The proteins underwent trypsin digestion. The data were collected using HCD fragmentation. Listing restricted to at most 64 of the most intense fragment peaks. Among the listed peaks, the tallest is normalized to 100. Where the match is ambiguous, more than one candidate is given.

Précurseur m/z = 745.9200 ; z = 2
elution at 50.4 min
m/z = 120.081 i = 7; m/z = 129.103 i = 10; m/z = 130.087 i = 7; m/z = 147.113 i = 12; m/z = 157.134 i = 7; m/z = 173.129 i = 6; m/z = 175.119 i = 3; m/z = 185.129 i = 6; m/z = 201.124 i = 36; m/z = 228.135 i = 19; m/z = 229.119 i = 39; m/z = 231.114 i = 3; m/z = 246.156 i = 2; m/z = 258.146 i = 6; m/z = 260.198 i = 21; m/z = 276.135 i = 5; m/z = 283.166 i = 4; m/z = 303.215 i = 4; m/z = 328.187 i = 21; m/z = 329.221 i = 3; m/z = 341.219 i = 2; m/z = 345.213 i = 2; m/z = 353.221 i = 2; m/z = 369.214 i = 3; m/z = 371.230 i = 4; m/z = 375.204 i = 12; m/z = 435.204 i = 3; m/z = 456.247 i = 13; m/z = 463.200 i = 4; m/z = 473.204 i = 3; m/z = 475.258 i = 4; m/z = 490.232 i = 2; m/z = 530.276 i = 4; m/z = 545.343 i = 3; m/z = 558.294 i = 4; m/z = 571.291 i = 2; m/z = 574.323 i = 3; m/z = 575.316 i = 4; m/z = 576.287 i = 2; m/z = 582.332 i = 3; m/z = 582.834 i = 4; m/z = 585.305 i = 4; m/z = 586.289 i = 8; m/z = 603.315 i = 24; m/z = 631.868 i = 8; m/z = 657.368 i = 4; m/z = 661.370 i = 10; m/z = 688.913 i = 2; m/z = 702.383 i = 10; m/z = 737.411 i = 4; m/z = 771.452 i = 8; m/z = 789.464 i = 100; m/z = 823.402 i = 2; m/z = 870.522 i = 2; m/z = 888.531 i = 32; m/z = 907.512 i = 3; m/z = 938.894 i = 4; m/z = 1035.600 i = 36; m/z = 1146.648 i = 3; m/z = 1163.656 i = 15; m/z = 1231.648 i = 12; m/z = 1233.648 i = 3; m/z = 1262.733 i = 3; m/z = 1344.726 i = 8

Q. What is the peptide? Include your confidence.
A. DIVQFVPFRELK 0.90

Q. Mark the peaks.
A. immonium F = 120.08, y1-H2O = 129.10, y1-NH3 = 130.09, y1 = 147.11, a2 = 201.12, int VQ = 228.14, b2 = 229.12, y2 = 260.20, int QF = 276.14, b3 = 328.19, int IVQ = 341.22, y3-H2O = 371.23, int VQF = 375.20, b4 = 456.25, int PFRE = 530.28, y4 = 545.34, y9++ = 582.33, y9++ isotope = 582.83, b5-H2O = 585.31, b5-NH3 = 586.29, b5 = 603.32, y10++ = 631.87, b6 = 702.38, p-NH3++ = 737.41, y6-H2O = 771.45, y6 = 789.46, y7-H2O = 870.52, y7 = 888.53, y8 = 1035.60, y9 = 1163.66, b10 = 1231.65, y10 = 1262.73, b11 = 1344.73

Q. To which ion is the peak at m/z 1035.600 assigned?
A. Identity of m/z 1035.600: y8 - the last 8 residues (FVPFRELK), charge 1+.